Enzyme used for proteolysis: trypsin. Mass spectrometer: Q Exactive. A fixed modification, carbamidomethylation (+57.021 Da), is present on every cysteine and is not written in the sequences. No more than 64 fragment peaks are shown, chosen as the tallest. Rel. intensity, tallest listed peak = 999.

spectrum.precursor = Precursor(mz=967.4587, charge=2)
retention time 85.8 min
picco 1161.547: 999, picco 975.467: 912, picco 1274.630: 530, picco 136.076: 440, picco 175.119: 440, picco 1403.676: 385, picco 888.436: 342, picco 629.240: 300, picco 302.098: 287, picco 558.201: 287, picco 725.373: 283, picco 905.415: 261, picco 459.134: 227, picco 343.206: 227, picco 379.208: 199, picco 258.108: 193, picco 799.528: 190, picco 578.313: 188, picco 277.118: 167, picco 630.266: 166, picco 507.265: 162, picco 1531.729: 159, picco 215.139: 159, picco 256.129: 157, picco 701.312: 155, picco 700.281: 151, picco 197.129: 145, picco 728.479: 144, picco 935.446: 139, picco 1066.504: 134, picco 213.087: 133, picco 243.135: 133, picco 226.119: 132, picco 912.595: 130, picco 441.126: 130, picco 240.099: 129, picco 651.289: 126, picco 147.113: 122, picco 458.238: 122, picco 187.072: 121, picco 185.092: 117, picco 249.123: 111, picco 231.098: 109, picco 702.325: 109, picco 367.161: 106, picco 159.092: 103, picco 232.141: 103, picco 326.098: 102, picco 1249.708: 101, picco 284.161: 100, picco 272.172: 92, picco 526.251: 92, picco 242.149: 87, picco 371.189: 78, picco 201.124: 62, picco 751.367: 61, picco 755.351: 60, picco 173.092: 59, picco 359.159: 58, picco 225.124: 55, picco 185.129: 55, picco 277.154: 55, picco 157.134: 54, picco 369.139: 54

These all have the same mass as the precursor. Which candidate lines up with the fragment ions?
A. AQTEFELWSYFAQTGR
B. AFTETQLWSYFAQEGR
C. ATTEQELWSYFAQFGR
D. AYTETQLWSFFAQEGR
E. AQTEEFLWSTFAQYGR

Selected: C, ATTEQELWSYFAQFGR. b and y ions matched: 2 for A, 2 for B, 12 for C, 2 for D and 2 for E.

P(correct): 99%
Assignments:
mz,ion
136.076,imm. Y
159.092,imm. W
173.092,b2
175.119,y1
213.087,TE-H2O internal
215.139,EL-CO internal
225.124,EL-H2O internal
231.098,TE internal
232.141,y2
240.099,EQ-H2O internal
243.135,EL internal
256.129,b3-H2O
258.108,EQ internal
371.189,QEL internal
379.208,y3
507.265,y4
725.373,y6
755.351,b7-H2O
888.436,y7
975.467,y8
1161.547,y9
1274.630,y10
1403.676,y11
1531.729,y12